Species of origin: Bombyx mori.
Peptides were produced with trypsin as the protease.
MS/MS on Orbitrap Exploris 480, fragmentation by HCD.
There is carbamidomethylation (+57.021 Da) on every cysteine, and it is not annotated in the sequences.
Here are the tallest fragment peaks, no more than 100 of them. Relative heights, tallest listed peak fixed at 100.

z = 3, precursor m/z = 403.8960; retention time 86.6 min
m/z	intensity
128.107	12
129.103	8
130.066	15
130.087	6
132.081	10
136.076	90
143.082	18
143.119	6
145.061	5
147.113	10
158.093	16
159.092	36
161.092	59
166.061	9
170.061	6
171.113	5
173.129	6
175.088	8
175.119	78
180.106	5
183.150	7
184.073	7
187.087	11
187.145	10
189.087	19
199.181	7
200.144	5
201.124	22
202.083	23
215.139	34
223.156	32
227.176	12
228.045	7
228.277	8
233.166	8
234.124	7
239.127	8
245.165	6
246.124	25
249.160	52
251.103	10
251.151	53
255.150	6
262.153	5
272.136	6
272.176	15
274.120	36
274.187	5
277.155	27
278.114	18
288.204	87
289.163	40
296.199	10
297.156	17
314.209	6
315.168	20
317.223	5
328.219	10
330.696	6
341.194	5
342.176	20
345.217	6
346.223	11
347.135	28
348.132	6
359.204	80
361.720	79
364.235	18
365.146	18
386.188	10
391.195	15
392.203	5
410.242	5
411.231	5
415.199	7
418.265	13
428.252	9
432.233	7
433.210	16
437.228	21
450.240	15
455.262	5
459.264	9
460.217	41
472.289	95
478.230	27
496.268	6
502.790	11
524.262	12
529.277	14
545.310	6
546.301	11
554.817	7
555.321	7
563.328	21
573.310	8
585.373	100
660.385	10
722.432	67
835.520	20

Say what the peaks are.
  175.119 y1 +R
  262.153 y2 +S
  359.204 y3 +P
  180.106 y3 2+
  472.289 y4 +L
  585.373 y5 +I
  722.432 y6 +H
  361.720 y6 2+
  835.520 y7 +L
  418.265 y7 2+
  554.817 y9 2+ +SW
  189.087 b2 +TS
  158.093 y1-NH3
  341.194 y3-H2O
  342.176 y3-NH3
  455.262 y4-NH3
  502.790 y8-NH3 2+
  546.301 y9-NH3 2+
  161.092 a2
  364.235 LHI internal
  437.228 WLH internal
  524.262 SWLH internal
  159.092 immonium W
  555.321 y9 2+ isotope

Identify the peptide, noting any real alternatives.
TSWLHILPSR
Estimated probability: 0.99

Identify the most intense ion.
m/z 585.373 is assigned as y5, that is, the last 5 residues (ILPSR), charge 1+.